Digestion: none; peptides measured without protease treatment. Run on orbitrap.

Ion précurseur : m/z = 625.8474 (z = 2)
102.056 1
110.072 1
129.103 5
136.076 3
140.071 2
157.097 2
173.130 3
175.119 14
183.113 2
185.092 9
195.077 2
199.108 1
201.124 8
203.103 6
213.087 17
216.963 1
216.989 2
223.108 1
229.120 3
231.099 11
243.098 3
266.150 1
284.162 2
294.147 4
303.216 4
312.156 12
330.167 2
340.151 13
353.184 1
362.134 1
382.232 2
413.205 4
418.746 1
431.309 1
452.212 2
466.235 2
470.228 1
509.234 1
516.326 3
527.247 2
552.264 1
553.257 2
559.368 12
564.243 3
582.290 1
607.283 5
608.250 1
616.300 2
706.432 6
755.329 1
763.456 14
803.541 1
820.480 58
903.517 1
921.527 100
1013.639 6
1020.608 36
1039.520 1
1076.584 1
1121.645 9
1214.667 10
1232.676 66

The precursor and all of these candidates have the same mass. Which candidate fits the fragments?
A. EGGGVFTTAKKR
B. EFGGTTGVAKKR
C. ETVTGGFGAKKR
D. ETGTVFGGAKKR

Option C: ETVTGGFGAKKR.

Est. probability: 99%
Ion assignments:
- 175.119: y1
- 303.216: y2
- 431.309: y3
- 559.368: y5
- 706.432: y6
- 763.456: y7
- 382.232: y7(2+)
- 820.480: y8
- 921.527: y9
- 1020.608: y10
- 1121.645: y11
- 231.099: b2
- 330.167: b3
- 1076.584: b11
- 903.517: y9-H2O
- 213.087: b2-H2O
- 312.156: b3-H2O
- 413.205: b4-H2O
- 470.228: b5-H2O
- 527.247: b6-H2O
- 466.235: b10-NH3(2+)
- 102.056: a1
- 203.103: a2
- 173.130: internal-TV-CO
- 183.113: internal-TV-H2O
- 201.124: internal-TV